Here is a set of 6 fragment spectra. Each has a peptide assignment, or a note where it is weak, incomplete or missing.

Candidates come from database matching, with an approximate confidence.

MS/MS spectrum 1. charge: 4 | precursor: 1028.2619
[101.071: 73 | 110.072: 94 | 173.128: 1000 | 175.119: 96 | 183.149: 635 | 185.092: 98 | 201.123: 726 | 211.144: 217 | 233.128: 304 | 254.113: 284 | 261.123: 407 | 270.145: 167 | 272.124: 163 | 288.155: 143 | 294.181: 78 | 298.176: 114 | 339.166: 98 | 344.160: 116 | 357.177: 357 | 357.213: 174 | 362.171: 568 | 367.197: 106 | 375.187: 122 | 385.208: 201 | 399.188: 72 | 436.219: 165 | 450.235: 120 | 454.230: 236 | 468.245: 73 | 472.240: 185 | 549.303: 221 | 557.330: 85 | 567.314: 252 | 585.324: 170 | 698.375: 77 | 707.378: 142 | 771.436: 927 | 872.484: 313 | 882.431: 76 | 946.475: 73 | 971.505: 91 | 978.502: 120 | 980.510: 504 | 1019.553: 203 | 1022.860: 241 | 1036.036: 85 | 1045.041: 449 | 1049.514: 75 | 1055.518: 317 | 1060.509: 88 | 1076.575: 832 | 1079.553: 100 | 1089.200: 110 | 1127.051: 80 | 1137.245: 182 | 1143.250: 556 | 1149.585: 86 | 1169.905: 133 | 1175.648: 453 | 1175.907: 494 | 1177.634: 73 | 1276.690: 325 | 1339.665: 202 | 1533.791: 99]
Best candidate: unknown
Measured neutral mass: 4109.018 Da

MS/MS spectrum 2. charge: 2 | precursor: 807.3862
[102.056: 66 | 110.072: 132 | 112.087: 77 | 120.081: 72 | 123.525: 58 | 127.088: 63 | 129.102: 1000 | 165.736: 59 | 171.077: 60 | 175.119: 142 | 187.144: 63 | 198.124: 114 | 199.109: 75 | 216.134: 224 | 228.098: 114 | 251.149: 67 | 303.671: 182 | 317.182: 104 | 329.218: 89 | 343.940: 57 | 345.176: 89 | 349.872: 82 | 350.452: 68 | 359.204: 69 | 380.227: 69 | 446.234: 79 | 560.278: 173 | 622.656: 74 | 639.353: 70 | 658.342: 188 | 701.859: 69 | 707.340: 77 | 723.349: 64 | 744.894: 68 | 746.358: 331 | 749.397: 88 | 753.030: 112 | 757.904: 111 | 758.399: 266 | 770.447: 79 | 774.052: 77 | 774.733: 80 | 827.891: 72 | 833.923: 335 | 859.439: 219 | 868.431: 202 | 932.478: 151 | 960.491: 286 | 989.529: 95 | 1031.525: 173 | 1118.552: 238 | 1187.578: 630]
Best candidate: LSKS[Phospho]SATLWNSPSR (prob. 0.90) / LSKSS[Phospho]ATLWNSPSR (prob. 0.10)
The site of the modification is ambiguous.
Matched intensity: 49%
Species: Homo sapiens
Measured neutral mass: 1612.758 Da
Matched peaks for the leading candidate: y11-H3PO4 at 1187.578, y6 at 746.358, y8 at 960.491, precursor-H3PO4 2+ at 758.399, y10 at 1118.552, int. SK at 216.134, y7 at 859.439, b8 at 868.431, y12-H3PO4 2+ at 658.342, y9 at 1031.525, y5 at 560.278, y1 at 175.119, int. SK-H2O at 198.124, b3 at 329.218, b8-H3PO4 at 770.447, y4 at 446.234, y12 2+ at 707.340, imm(R-NH3) at 112.087, y13-H3PO4 2+ at 701.859, y3 at 359.204

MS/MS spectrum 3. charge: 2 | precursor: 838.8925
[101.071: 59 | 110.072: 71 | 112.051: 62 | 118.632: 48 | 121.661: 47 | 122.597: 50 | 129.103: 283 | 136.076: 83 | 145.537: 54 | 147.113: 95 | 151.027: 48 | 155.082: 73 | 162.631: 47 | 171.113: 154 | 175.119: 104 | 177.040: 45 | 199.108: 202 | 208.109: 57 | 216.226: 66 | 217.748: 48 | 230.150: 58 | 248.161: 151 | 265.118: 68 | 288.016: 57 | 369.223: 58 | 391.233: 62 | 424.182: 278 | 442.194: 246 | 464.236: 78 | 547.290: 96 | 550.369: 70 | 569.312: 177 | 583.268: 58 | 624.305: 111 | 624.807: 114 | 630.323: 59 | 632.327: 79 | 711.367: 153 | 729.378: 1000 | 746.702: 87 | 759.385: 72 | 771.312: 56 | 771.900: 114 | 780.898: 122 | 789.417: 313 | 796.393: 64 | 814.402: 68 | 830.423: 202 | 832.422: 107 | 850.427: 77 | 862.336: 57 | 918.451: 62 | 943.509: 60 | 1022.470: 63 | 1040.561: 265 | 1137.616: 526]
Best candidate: TPSSS[Phospho]PPITPPASETK (prob. 0.40) / TPS[Phospho]SSPPITPPASETK (prob. 0.35) / TPSS[Phospho]SPPITPPASETK (prob. 0.20) / T[Phospho]PSSSPPITPPASETK (prob. 0.05)
The site of the modification is ambiguous.
Species: Homo sapiens
Measured neutral mass: 1675.770 Da
Matched peaks for the leading candidate: y7 at 729.378, y11 at 1137.616, y1-H2O at 129.103, y10 at 1040.561, b5-H3PO4 at 442.194, y8 at 830.423, b2 at 199.108, y11 2+ at 569.312, a2 at 171.113, y7-H2O at 711.367, y2 at 248.161, y1 at 147.113, y6 at 632.327, y4 at 464.236, b9-H3PO4 at 850.427, y9 at 943.509, y2-H2O at 230.150, int. PPASET at 583.268

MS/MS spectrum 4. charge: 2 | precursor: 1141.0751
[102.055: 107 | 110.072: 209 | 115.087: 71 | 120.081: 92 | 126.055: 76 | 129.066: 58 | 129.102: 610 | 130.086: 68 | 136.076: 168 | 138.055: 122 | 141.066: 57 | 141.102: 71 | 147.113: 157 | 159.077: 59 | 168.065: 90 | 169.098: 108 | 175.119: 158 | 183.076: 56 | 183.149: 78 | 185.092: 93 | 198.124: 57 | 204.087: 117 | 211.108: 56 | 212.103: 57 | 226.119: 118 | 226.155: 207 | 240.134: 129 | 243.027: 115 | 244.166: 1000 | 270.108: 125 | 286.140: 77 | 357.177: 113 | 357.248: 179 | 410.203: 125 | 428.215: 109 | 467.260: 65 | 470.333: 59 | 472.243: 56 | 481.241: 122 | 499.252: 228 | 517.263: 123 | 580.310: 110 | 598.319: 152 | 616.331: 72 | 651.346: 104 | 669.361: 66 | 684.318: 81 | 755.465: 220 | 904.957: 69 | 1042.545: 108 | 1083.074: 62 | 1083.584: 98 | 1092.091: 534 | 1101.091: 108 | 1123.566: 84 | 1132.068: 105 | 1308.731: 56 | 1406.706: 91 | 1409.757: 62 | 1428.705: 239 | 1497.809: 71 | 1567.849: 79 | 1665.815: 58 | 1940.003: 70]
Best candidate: none found
Measured neutral mass: 2280.136 Da

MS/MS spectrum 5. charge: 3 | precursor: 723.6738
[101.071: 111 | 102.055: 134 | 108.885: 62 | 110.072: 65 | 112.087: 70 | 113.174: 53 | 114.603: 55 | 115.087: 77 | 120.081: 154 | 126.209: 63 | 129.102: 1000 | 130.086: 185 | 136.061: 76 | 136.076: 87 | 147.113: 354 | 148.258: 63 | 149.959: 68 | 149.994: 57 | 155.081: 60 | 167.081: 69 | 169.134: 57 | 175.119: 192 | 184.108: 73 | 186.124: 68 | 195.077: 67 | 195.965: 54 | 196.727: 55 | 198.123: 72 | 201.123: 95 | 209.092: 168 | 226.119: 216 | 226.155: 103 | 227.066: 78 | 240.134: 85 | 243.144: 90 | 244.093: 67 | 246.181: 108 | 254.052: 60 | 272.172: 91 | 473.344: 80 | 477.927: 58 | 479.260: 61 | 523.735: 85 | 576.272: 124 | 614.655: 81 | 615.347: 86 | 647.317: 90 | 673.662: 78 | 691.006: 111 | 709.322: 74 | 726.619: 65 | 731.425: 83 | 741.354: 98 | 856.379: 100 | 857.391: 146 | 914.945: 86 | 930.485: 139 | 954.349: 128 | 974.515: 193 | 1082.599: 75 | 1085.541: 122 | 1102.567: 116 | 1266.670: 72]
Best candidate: NKS[Phospho]NESVDIQDQEEKVVK (prob. 0.60) / NKSNES[Phospho]VDIQDQEEKVVK (prob. 0.40)
The site of the modification is ambiguous.
Species: Homo sapiens
Measured neutral mass: 2168.000 Da
Matched peaks for the leading candidate: y1-H2O at 129.102, y1 at 147.113, b2-NH3 at 226.119, y8 at 974.515, y1-NH3 at 130.086, imm(E) at 102.055, b8 at 954.349, y9-NH3 at 1085.541, y9 at 1102.567, imm(Q) at 101.071, precursor-H3PO4 3+ at 691.006, y2 at 246.181, b8-H3PO4 at 856.379, b7-H3PO4 at 741.354, b2 at 243.144, y16-H3PO4 2+ at 914.945, y6 at 731.425, y4 at 473.344

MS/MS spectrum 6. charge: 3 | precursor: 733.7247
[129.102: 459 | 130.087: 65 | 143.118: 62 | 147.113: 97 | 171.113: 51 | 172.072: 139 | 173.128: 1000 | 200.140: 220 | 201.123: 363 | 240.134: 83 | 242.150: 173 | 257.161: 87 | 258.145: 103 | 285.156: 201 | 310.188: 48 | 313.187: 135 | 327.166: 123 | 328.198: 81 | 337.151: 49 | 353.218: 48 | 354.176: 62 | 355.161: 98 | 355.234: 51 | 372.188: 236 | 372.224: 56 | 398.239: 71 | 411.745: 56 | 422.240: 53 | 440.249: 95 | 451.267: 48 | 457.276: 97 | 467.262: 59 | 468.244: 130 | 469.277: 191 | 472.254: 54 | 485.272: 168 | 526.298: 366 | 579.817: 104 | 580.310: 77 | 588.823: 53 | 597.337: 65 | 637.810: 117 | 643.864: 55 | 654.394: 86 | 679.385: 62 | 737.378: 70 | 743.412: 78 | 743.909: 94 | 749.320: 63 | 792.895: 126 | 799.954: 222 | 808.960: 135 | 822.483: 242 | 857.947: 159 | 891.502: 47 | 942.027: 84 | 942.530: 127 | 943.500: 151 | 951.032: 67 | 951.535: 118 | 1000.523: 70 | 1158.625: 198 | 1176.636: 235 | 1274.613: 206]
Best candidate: SLGNILQAKPTSS[Phospho]PAKGPPQK (prob. 0.85) / SLGNILQAKPTS[Phospho]SPAKGPPQK (prob. 0.10)
The site of the modification is ambiguous.
Matched intensity: 78%
Species: Homo sapiens
Measured neutral mass: 2198.152 Da
Matched peaks for the leading candidate: a2 at 173.128, y1-H2O at 129.102, y5 at 526.298, b2 at 201.123, y8 at 822.483, b4 at 372.188, y12-H3PO4 at 1176.636, int. AK at 200.140, y12 at 1274.613, int. LGN at 285.156, y4 at 469.277, int. LQ at 242.150, b5 at 485.272, y16 2+ at 857.947, int. GN at 172.072, y16-H3PO4 2+ at 808.960, int. LQA at 313.187, b5-NH3 at 468.244, y15-NH3 2+ at 792.895, y19-H3PO4 2+ isotope at 951.535, y12 2+ at 637.810, b3 at 258.145, b4-NH3 at 355.161, y1 at 147.113, a5 at 457.276, y2-H2O at 257.161, y6 at 654.394, b3-H2O at 240.134, int. QAK at 328.198, int. LGNI at 398.239, y14 2+ at 737.378, y19-H3PO4 2+ at 951.032, y1-NH3 at 130.087, int. LG-CO at 143.118, b4-H2O at 354.176, b5-H2O at 467.262, y3 at 372.224, y8 2+ at 411.745, y12-H3PO4 2+ at 588.823, int. ILQ at 355.234, int. LG at 171.113, y4-H2O at 451.267, y9-H3PO4 at 891.502

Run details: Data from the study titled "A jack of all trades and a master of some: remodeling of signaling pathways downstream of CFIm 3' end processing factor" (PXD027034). The origin of the sample is Homo sapiens. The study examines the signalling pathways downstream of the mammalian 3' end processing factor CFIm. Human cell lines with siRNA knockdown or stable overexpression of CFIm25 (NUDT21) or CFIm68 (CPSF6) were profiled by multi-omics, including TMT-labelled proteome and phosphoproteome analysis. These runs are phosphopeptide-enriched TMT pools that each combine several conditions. Mass spectrometer: Q Exactive HF.